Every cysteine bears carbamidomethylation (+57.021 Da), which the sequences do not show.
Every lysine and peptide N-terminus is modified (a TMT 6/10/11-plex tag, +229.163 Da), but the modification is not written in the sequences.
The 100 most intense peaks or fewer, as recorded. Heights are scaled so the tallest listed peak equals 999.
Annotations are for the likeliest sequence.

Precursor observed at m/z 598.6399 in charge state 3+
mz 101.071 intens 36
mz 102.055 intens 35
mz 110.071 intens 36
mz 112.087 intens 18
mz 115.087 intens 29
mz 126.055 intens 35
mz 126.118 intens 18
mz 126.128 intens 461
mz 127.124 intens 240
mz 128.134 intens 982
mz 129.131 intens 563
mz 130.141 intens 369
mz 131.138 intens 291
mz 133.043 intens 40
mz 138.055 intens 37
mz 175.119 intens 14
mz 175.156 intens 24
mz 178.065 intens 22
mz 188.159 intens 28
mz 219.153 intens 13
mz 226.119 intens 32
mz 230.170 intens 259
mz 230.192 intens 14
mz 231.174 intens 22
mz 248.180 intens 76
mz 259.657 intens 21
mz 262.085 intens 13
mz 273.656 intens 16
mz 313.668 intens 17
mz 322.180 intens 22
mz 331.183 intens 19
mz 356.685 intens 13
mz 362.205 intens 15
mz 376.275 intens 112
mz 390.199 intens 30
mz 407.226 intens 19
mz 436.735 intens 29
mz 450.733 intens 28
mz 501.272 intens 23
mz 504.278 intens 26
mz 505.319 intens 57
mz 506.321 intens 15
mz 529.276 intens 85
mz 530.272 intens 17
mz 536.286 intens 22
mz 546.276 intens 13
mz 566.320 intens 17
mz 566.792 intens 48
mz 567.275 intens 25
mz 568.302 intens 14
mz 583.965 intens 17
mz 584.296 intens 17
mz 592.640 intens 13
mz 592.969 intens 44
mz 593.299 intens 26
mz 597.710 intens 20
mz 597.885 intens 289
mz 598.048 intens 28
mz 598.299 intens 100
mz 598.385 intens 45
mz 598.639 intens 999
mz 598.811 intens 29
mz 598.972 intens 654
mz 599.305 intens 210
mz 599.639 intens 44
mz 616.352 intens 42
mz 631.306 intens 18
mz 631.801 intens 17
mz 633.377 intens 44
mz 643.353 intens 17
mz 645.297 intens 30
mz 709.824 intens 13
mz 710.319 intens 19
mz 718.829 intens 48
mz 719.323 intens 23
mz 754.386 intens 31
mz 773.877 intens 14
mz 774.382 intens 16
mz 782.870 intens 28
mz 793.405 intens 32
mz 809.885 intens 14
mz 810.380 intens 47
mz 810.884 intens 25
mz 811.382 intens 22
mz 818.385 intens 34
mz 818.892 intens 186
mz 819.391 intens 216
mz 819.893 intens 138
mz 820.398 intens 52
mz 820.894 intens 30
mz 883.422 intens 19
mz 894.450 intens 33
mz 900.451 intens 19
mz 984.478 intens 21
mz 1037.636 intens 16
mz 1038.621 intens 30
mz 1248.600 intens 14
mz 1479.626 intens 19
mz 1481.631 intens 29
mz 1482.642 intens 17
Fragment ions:
376.275  y1 +K
505.319  y2 +E
633.377  y3 +Q
793.405  y4 +C
894.450  y5 +T
1248.600  y8 +PQE
390.199  b1 +C
273.656  b2++ +R
643.353  b3 +P
322.180  b3++
900.451  b5 +QE
450.733  b5++
645.297  b8++ +TCQ
709.824  b9++ +E
616.352  y3-NH3
567.275  y7-H2O++
529.276  b2-NH3
313.668  b3-NH3++
754.386  b4-NH3
883.422  b5-NH3
984.478  b6-NH3
362.205  a1
592.640  precursor-H2O+++
592.969  precursor-NH3+++
598.639  precursor+++
101.071  imm. Q
102.055  imm. E
112.087  imm. R-NH3
133.043  imm. C(cam)
230.170  whole tag
126.118  tag reporter
126.128  tag reporter
127.124  tag reporter
128.134  tag reporter
129.131  tag reporter
130.141  tag reporter
131.138  tag reporter
231.174  whole tag M+1
506.321  y2 M+1
593.299  precursor-NH3+++ M+1
598.972  precursor+++ M+1
599.305  precursor+++ M+2
599.639  precursor+++ M+3
710.319  b9++ M+1
Leading candidate: CRPQETCQEK
Certainty: 0.99
Calculated monoisotopic mass: 1792.8966 Da
Precursor error: +0.7 ppm
Share of listed intensity explained: 73%
Cleavages seen: 8 of 9
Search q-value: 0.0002
Organism: Equus caballus
Measured neutral mass: 1792.898 Da
Cleavage: one end was not made by the enzyme
Residues the ladder does not order: Q4-E5

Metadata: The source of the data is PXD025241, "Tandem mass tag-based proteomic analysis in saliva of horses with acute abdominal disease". Origin (species): Equus caballus. Recorded for this sample: material: saliva; mixed conditions: acute abdominal disease and healthy horses with pooled internal standard. Digestion enzyme: trypsin. Measured on Q Exactive Plus.